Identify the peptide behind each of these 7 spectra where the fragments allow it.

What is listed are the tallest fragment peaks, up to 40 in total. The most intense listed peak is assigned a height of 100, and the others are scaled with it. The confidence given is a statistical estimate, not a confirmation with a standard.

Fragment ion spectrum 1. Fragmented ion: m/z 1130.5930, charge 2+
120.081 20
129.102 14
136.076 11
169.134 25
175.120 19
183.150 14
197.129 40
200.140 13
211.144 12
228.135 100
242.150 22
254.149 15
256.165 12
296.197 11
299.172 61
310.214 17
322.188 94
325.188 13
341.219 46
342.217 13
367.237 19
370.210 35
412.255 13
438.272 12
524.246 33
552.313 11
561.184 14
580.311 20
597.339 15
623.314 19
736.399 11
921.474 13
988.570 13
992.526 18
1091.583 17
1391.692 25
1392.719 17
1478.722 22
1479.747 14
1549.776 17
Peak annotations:
mz,ion
175.120,y1
322.188,y2
524.246,y4
623.314,y5
736.399,y6
921.474,y8
992.526,y9
1091.583,y10
1391.692,y14
1478.722,y15
1549.776,y16
228.135,b2
341.219,b3
412.255,b4
597.339,b7
580.311,b7-17
200.140,a2
242.150,int GLA
256.165,int LAA
299.172,int NLA
370.210,int NLAA
120.081,imm F
First choice: INLAAGGLASGGADVANALVSDFR picked at isotope +1 99%
Intensity explained: 69%; Residues the ladder does not order: I1-N2, A5-G7, G11-D14, N17-A18, S21-D22

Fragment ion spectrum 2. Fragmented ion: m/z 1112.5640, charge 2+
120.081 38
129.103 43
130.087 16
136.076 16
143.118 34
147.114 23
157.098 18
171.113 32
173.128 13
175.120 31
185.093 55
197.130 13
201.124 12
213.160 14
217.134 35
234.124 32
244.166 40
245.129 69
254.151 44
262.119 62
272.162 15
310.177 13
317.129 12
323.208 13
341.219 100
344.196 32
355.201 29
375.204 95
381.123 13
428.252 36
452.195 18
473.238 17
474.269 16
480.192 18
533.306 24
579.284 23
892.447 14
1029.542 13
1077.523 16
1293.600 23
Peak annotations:
mz,ion
175.120,y1
579.284,y5
892.447,y8
1077.523,y10
1293.600,y12
262.119,b2
375.204,b3
474.269,b4
234.124,a2
120.081,imm F
First choice: NFLVVDNKTDNAAIEAAFDR picked at isotope +1 85%
Intensity explained: 30%; Residues the ladder does not order: N1-F2, V5-K8, T9-D10, N11-A12, A13-E15, A16-D19

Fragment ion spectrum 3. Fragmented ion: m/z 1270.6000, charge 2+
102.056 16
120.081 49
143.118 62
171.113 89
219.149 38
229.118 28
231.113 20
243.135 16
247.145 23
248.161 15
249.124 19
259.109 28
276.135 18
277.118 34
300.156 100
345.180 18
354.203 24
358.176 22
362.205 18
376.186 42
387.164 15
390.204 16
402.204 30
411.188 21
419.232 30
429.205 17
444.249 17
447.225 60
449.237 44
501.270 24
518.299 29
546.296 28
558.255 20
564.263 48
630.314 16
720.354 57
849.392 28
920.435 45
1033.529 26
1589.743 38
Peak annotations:
mz,ion
248.161,y2
362.205,y3
449.237,y4
564.263,y5
720.354,y7
849.392,y8
920.435,y9
1589.743,y15
171.113,b2
300.156,b3
447.225,b4
546.296,b5
345.180,y3-17
143.118,a2
419.232,a4
518.299,a5
219.149,int FV-28
229.118,int VE
243.135,int LE
247.145,int FV
249.124,int EF-28
259.109,int EF-18
276.135,int FQ
277.118,int EF
358.176,int EFV-18
376.186,int EFV
390.204,int LEF
102.056,imm E
120.081,imm F
First choice: GLEFVEFQPEGSWLAEGVDSNTK picked at isotope +1 90%; else GLEFVEFQ[+0.9840]PEGSWLAEGVDSNTK 5%
Intensity explained: 82%; Residues the ladder does not order: G1-L2, E6-Q8, P9-L14, G17-V18, T22-K23

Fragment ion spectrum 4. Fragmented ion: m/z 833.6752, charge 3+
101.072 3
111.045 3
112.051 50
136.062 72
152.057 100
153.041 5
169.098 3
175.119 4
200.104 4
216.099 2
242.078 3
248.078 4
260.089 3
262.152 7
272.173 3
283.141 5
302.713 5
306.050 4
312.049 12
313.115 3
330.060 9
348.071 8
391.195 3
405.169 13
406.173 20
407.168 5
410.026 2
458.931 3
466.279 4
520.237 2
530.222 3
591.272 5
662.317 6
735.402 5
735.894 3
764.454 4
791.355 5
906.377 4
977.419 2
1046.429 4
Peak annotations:
mz,ion
175.119,y1
262.152,y2
391.195,y3
520.237,y4
591.272,y5
662.317,y6
791.355,y7
906.377,y8
977.419,y9
260.089,b3
530.222,b6
242.078,b3-18
313.115,b4-18
101.072,imm Q
First choice: DGSAQAGASQPANAQS[+79.9663]ADEAAEESR picked at isotope +1 75%; else DGSAQAGAS[+79.9663]QPANAQSADEAAEESR picked at isotope +1 15%

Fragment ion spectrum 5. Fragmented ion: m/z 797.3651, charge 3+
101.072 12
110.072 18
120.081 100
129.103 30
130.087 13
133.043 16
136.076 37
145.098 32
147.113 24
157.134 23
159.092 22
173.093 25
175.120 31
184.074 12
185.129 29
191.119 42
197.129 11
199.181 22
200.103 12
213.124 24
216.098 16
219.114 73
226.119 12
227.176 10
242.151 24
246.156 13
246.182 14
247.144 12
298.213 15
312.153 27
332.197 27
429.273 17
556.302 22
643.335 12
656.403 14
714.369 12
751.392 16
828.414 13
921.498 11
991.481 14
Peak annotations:
mz,ion
175.120,y1
556.302,y4
643.335,y5
714.369,y6
828.414,y7
991.481,y8
173.093,b2
145.098,a2
216.098,int ASG
298.213,int LAL
332.197,int FLA
110.072,imm H
120.081,imm F
133.043,imm C(cam)
136.076,imm Y
First choice: TAEN[+0.9840]FLALC[+57.0215]ASGYYNASPFHR 80%; else TAENFLALC[+57.0215]ASGYYNASPFHR picked at isotope +1 10%

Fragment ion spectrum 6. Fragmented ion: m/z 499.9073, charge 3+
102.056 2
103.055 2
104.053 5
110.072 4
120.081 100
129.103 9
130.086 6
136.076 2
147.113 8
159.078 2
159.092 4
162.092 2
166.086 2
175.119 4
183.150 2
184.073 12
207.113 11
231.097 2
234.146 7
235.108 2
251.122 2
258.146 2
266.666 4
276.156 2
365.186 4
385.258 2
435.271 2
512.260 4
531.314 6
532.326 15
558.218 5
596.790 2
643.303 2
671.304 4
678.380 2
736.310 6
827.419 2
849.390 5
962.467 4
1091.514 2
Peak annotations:
mz,ion
147.113,y1
234.146,y2
365.186,y3
512.260,y4
643.303,y5
827.419,y7
1091.514,y9
596.790,y10(2+)
235.108,b2
558.218,b5
671.304,b6
129.103,y1-18
130.086,y1-17
207.113,a2
159.078,int SA
104.053,imm M
120.081,imm F
First choice: FSATELIAMFMSK, carrying a sodium ion in place of a proton (+21.982 Da) at an undetermined site 90%

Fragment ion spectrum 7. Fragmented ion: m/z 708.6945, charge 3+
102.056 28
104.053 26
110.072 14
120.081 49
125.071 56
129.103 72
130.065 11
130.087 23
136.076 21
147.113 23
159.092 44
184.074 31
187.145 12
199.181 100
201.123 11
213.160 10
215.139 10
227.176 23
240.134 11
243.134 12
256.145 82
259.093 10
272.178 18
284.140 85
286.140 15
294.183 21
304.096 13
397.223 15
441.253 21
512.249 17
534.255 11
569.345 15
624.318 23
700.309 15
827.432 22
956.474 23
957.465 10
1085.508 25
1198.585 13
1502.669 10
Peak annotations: none
First choice: unidentified

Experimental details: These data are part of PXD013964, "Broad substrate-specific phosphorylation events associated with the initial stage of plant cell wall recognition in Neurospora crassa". The sample is from Neurospora crassa. Protease used: trypsin. Note that the instrument was Q Exactive.